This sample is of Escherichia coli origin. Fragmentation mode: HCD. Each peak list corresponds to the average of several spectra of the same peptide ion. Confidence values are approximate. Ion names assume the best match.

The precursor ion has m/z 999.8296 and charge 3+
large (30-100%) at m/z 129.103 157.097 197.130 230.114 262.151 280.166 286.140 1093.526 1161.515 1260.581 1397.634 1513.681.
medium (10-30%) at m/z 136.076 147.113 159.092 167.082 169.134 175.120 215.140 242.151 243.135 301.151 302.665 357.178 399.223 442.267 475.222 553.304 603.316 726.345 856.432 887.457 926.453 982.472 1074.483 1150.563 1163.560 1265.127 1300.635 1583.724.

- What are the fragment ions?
  175.120 [y1 +R]; 262.151 [y2 +S]; 726.345 [y6]; 1074.483 [y9 +ANY]; 1161.515 [y10 +S]; 1260.581 [y11 +V]; 1397.634 [y12 +H]; 1583.724 [y13 +W]; 1093.526 [y18^2]; 157.097 [b2 +GV]; 286.140 [b3 +E]; 399.223 [b4 +L]; 553.304 [b6-H2O]; 129.103 [a2]; 169.134 [internal PV-CO]; 197.130 [internal PV]; 215.140 [internal EL-CO]; 230.114 [internal TQ]; 242.151 [internal QI]; 243.135 [internal EL]; 301.151 [internal ATQ]; 475.222 [internal PVYD]; 603.316 [internal PVYDK]; 136.076 [immonium Y]; 159.092 [immonium W]

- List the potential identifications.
  GVELATQIPVYDKWHVSANYTFTDSR
Match confidence: confident, 99%

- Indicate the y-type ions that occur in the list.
  y1, y2, y6, y9, y10, y11, y12, y13 and y18.

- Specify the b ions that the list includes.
  b2, b3 and b4.